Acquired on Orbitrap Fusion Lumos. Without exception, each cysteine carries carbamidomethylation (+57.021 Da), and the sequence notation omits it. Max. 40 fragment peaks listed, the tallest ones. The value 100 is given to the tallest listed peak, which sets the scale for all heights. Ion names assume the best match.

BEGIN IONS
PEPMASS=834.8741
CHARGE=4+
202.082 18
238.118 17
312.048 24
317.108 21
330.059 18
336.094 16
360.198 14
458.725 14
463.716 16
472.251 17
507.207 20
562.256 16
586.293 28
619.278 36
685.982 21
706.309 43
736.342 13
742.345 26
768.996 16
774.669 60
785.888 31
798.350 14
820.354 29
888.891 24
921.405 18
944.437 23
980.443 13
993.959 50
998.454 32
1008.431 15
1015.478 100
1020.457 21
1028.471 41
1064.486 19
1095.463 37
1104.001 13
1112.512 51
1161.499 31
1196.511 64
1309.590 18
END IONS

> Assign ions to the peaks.
360.198  y_3 +ANR
238.118  y_4 2+ +D
562.256  y_5 +S
619.278  y_6 +G
706.309  y_7 +S
820.354  y_8 +N
921.405  y_9 +T
1008.431  y_10 +S
1095.463  y_11 +S
1196.511  y_12 +T
1309.590  y_13 +I
888.891  y_17 2+
993.959  y_19 2+ +PL
1161.499  y_22 2+ +PAS(ph)
774.669  y_22 3+
798.350  y_23 3+ +A
202.082  b_2 +SN
317.108  b_3 +D
944.437  b_9
1015.478  b_10 +A
1028.471  y_20-H3PO4 2+
463.716  b_9-H2O 2+
998.454  b_10-NH3
336.094  PAS(ph) internal

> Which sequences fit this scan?
SNDLNKNSAAPAS(ph)PLSNEHITSSTNSGSDANR
P(correct): 0.98

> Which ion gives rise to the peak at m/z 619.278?
The ion y_6 gives the peak at m/z 619.278; it corresponds to the last 6 residues (GSDANR), charge 1+.

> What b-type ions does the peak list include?
b2, b3, b9 and b10.